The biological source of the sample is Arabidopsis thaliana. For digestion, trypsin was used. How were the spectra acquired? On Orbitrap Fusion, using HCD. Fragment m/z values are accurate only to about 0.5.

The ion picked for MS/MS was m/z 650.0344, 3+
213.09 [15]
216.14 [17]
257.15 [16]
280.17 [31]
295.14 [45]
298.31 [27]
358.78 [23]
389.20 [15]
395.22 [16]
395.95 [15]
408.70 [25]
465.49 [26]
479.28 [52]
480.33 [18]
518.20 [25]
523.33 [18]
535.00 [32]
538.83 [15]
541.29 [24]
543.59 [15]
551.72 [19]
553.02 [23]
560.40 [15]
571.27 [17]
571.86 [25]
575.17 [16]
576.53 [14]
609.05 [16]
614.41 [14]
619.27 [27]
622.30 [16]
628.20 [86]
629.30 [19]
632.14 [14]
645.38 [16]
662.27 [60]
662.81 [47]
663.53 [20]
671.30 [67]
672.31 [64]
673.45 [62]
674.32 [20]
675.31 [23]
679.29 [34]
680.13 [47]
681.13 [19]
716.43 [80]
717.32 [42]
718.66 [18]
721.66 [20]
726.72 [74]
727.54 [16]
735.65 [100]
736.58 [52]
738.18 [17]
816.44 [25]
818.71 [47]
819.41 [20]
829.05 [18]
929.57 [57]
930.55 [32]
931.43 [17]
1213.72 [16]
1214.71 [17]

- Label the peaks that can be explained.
  y2 +LY (295.14) | y4 +PS (479.28) | b3 +AGK (257.15) | b7 (679.29) | b8 +H (816.44) | b8^2 (408.70) | b9 +I (929.57) | b9^2 (465.49) | b11^2 +PD (571.27) | b12^2 +L (628.20) | b13^2 +S (671.30) | b14^2 +Q (735.65) | y4+i (480.33) | b9+i (930.55)

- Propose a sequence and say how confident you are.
  AGKPILVHIPDLSQPSLY
Posterior probability: 0.99

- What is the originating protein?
  Hyccin (At5g64090, A0A178UFA2), residues 191 to 208; the same sequence is also encoded elsewhere (other genes: 1).